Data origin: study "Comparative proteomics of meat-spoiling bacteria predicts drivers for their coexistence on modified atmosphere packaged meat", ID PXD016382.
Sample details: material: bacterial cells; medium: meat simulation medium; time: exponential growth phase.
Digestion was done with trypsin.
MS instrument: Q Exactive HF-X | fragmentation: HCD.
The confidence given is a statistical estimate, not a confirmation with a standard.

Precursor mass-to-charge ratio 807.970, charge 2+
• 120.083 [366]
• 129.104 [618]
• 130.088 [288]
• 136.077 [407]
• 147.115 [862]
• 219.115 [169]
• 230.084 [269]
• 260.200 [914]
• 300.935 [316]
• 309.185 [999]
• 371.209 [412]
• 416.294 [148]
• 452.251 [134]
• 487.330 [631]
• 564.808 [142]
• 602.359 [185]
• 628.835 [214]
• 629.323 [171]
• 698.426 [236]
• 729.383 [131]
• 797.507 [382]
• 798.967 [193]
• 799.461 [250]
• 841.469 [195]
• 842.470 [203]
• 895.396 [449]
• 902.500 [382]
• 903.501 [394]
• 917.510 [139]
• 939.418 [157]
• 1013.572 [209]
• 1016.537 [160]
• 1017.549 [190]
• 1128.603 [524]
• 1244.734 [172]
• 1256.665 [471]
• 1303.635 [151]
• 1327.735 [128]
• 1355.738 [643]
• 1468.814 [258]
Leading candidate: RVDTLLVTDDAGVLK - almost certain, 99%
PTMs: none | Molecular formula: C70H123N19O24 | Share of listed intensity explained: 60% | Protein match: Quaternary amine transport ATP-binding protein (RAK27_17090, A0AAW9JUZ1) | Organism: Carnobacterium maltaromaticum | Order taken from the database: R1-D3, T4-L6, T8-D9
Assignments: 129.10 [y1-H2O], 130.09 [y1-NH3], 147.12 [y1], 260.20 [y2], 371.21 [b3], 416.29 [y4], 487.33 [y5], 564.81 [b10^2], 602.36 [y6], 628.84 [b12^2], 698.43 [b6], 797.51 [b7], 798.97 [p-H2O^2], 799.46 [p-NH3^2], 917.51 [y9], 1013.57 [b9], 1128.60 [b10], 1244.73 [y12], 1256.67 [b12], 1327.74 [a13], 1355.74 [b13], 1468.81 [b14]